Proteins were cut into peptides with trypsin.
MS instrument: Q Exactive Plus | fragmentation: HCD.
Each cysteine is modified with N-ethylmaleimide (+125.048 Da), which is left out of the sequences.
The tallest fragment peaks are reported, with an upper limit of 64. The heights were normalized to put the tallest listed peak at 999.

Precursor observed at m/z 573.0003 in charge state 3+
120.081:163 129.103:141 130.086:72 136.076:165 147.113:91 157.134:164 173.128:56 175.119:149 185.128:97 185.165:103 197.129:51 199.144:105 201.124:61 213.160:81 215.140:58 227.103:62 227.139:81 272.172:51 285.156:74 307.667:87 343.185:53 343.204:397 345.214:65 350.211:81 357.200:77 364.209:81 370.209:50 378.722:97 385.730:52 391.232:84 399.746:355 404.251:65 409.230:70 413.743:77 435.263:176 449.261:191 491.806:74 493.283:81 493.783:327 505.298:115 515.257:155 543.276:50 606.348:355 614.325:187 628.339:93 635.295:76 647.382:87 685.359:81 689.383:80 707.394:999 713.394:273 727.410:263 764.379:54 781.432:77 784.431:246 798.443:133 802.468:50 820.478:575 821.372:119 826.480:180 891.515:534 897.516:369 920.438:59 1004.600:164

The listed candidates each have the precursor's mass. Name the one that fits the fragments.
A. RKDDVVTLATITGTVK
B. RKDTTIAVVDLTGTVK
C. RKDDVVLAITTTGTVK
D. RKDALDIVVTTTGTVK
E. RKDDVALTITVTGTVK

RKDDVVLAITTTGTVK, labeled C.

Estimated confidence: 0.99
Peak assignments:
- 147.11: y1 +K
- 404.25: y4 +GTV
- 505.30: y5 +T
- 606.35: y6 +T
- 707.39: y7 +T
- 820.48: y8 +I
- 891.52: y9 +A
- 1004.60: y10 +L
- 515.26: b4
- 614.33: b5 +V
- 307.67: b5++
- 713.39: b6 +V
- 357.20: b6++
- 826.48: b7 +L
- 413.74: b7++
- 897.52: b8 +A
- 449.26: b8++
- 129.10: y1-H2O
- 130.09: y1-NH3
- 689.38: y7-H2O
- 802.47: y8-H2O
- 727.41: b14-H2O++
- 157.13: LA-CO internal
- 173.13: TV-CO internal
- 185.13: LA internal
- 185.17: VL-CO internal
- 197.13: IT-H2O internal
- 199.14: VV internal
- 201.12: TV internal
- 213.16: VL internal
- 215.14: IT internal